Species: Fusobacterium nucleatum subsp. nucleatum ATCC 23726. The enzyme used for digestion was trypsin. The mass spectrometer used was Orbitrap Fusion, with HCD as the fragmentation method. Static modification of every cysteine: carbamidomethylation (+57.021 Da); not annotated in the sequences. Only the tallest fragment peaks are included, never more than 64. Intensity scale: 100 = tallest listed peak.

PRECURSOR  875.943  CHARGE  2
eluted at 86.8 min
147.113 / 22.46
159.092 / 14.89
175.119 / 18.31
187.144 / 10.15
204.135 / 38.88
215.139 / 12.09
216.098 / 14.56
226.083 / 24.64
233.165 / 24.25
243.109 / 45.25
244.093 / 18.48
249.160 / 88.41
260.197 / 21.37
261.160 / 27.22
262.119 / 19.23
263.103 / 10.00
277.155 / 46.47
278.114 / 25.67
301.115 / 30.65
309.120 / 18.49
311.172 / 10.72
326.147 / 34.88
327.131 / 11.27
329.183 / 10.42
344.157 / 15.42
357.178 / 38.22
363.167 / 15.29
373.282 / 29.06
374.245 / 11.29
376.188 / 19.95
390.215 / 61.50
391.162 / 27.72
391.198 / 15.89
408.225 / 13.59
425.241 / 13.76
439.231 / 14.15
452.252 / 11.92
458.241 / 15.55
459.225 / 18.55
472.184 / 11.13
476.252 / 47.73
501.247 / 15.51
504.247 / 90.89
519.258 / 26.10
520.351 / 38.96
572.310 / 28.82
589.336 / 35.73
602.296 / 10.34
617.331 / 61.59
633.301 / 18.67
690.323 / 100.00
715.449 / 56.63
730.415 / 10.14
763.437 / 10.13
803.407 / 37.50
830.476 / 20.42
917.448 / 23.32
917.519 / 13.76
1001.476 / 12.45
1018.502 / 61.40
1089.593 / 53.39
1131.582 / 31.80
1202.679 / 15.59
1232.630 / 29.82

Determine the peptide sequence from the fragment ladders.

In neutral form, the 2+ precursor at m/z 875.943 has a mass of 1749.871 Da.

Reading the y ions from the C-terminus, with water plus a proton (19.018) as the start:
y1 147.113: +128.095 = K
y2 204.135: +57.022 = G
y3 390.215: +186.080 = W
y5 633.301: +243.086 = a mass that would fit D + Q, or E + N, or G + W
y6 690.323: +57.022 = G
y7 803.407: +113.084 = L/I
y8 917.448: +114.041 = N
y9 1018.502: +101.054 = T
y10 1131.582: +113.080 = L/I
Delta (MH+ - last y): 619.30 = an unresolved gap

Reading from the N-terminal end, the b series starts at a proton (1.007):
b2 277.155: +276.148 = a mass that would fit L/I + Y
b3 391.198: +114.043 = N
b4 519.258: +128.060 = Q
b(n) 1232.630: +713.372 = an unresolved gap

From b 519.258, y 1131.582 and the neutral mass: 101.05 = T
From b 1232.630, y 633.301 and the neutral mass: 114.05 = N
From b 1232.630, y 390.215 and the neutral mass: 129.04 = E

These steps get as far as <gap 276.148>NQTLTNLGNEWGK, leaving the gaps open. L = Leu or Ile.

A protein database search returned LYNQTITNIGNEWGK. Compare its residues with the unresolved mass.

276.148 = LY (calculated 276.147)
The peptide's calculated mass is 1749.869 Da.

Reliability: near certain
Fragment assignments: [(690.323, "y6"), (249.160, "a2"), (390.215, "y3"), (1018.502, "y9"), (277.155, "b2"), (204.135, "y2"), (803.407, "y7"), (326.147, "internal NQT-H2O"), (1131.582, "y10"), (301.115, "internal GNE"), (1232.630, "b11"), (519.258, "b4"), (917.448, "y8"), (147.113, "y1"), (633.301, "y5"), (459.225, "y8++"), (391.198, "b3"), (501.247, "b4-H2O"), (344.157, "internal NQT"), (159.092, "immonium W"), (1001.476, "y9-NH3"), (311.172, "internal ITN-H2O"), (329.183, "internal ITN"), (602.296, "b5-H2O")]